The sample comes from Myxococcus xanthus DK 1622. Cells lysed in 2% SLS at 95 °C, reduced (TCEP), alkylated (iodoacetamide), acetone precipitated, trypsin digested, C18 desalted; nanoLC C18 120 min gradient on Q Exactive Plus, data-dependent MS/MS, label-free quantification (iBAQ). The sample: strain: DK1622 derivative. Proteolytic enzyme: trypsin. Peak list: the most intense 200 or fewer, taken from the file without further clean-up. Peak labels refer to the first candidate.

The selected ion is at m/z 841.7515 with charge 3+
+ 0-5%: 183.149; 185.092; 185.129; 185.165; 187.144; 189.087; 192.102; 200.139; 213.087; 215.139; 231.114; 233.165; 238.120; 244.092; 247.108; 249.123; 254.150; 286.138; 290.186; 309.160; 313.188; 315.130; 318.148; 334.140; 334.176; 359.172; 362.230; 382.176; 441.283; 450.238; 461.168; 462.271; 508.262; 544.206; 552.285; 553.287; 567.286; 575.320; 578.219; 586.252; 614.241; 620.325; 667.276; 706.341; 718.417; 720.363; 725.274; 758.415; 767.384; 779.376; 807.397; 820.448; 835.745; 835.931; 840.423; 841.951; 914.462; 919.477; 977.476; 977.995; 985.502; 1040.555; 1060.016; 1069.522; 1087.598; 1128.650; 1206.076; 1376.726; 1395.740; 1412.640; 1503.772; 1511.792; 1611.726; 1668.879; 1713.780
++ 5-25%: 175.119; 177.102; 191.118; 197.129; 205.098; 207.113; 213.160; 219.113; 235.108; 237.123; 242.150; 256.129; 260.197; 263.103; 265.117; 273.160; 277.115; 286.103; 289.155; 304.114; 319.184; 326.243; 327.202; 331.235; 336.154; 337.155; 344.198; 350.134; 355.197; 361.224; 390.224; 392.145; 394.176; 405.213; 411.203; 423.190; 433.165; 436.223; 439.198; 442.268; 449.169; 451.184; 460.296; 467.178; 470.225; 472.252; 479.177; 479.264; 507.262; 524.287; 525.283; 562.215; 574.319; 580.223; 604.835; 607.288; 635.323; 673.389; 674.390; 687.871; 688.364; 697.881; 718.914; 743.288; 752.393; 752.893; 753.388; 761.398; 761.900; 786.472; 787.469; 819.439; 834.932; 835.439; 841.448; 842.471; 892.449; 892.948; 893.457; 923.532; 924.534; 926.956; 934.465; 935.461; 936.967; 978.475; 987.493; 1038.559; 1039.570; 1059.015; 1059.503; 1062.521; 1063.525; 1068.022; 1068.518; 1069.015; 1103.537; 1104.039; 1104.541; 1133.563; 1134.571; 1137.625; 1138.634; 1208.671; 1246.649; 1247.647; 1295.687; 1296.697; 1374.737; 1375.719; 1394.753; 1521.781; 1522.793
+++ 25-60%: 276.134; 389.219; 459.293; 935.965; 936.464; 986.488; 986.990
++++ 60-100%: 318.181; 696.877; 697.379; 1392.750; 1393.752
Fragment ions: 696.88 -> y13^2 | 1392.75 -> y13 | 318.18 -> b3 | 1393.75 -> y13 13C | 697.38 -> y13^2 13C | 986.99 -> y18^2 13C | 276.13 -> int. GFA | 986.49 -> y18^2 | 935.97 -> y17^2 | 389.22 -> b4 | 459.29 -> y4 | 936.46 -> y17^2 13C | 1038.56 -> y9 | 1068.52 -> y19^2 13C | 673.39 -> y6 | 923.53 -> y8 | 361.22 -> a4 | 697.88 -> y13^2 13C2 | 219.11 -> int. FA | 1394.75 -> y13 13C2 | 205.10 -> int. GF | 524.29 -> a5 | 1068.02 -> y19^2 | 235.11 -> int. AY | 574.32 -> y5 | 304.11 -> int. TSD | 892.45 -> y16^2 | 260.20 -> y2 | 1137.63 -> y10 | 835.44 -> y15^2 13C | 786.47 -> y7 | 987.49 -> y18^2 13C2 | 892.95 -> y16^2 13C | 1069.02 -> y19^2 13C2 | 752.39 -> y14-H2O^2 | 207.11 -> int. AY-CO | 191.12 -> int. FA-CO | 834.93 -> y15^2 | 1039.57 -> y9 13C | 350.13 -> int. SDF | 936.97 -> y17^2 13C2 | 761.40 -> y14^2 | 1521.78 -> y14 | 1208.67 -> y11 | 213.16 -> int. IV | 319.18 -> b3 13C | 752.89 -> y14-H2O^2 13C | 1138.63 -> y10 13C | 439.20 -> int. GFAY | 423.19 -> int. AYTS | 265.12 -> int. YT | 331.24 -> y3 | 1059.02 -> y19-H2O^2 | 1103.54 -> y20^2 | 470.23 -> int. PSAVD | 924.53 -> y8 13C | 1295.69 -> y12 | 451.18 -> int. TSDF | 479.18 -> int. SDFE | 467.18 -> int. YTSD | 1104.04 -> y20^2 13C | 263.10 -> int. DF | 1059.50 -> y19-NH3^2 | 1522.79 -> y14 13C | 286.10 -> int. TSD-H2O | 177.10 -> int. GF-CO | 761.90 -> y14^2 13C | 1374.74 -> y13-H2O | 635.32 -> b6-H2O | 237.12 -> int. YT-CO | 392.15 -> int. DFE | 787.47 -> y7 13C | 1296.70 -> y12 13C | 674.39 -> y6 13C | 1104.54 -> y20^2 13C2 | 460.30 -> y4 13C | 1375.72 -> y13-NH3 | 604.84 -> y11^2 | 256.13 -> int. PSA | 336.15 -> int. AYT | 893.46 -> y16^2 13C2 | 442.27 -> y4-NH3 | 607.29 -> int. PSAVDH | 926.96 -> y17-H2O^2 | 355.20 -> int. PSAV | 753.39 -> y14-H2O^2 13C2 | 390.22 -> b4 13C | 687.87 -> y13-H2O^2 | 688.36 -> y13-NH3^2 | 977.48 -> y18-H2O^2 | 313.19 -> int. QAL | 185.17 -> int. IV-CO | 247.11 -> int. YT-H2O | 382.18 -> int. FAY | 552.29 -> b5 | 441.28 -> y4-H2O | 185.13 -> int. AL | 185.09 -> int. PS | 286.14 -> int. AVD | 362.23 -> a4 13C | 835.75 -> precursor-H2O^3 | 238.12 -> int. PSA-H2O | 1503.77 -> y14-H2O | 462.27 -> y8^2 | 1376.73 -> y13-NH3 13C | 244.09 -> int. DQ | 553.29 -> b5 13C | 575.32 -> y5 13C | 1069.52 -> y19^2 13C3 | 315.13 -> int. DQA | 290.19 -> a3 | 189.09 -> int. TS
Assignment: LGFAYTSDFEPSAVDHIVDQALK
Estimated confidence: very high, 99%
Modified residues: none
Formula: C115H171N27O37
Precursor mass error: -0.1 ppm
Backbone bonds with an ion: 19 of 22
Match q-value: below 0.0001
Protein match: PmbA/tldD protein (MXAN_2518, Q1D9D6)
Location: 62-84
Organism: Myxococcus xanthus
Measured neutral mass: 2522.233 Da
Stretches of unproven order: L1-F3, L22-K23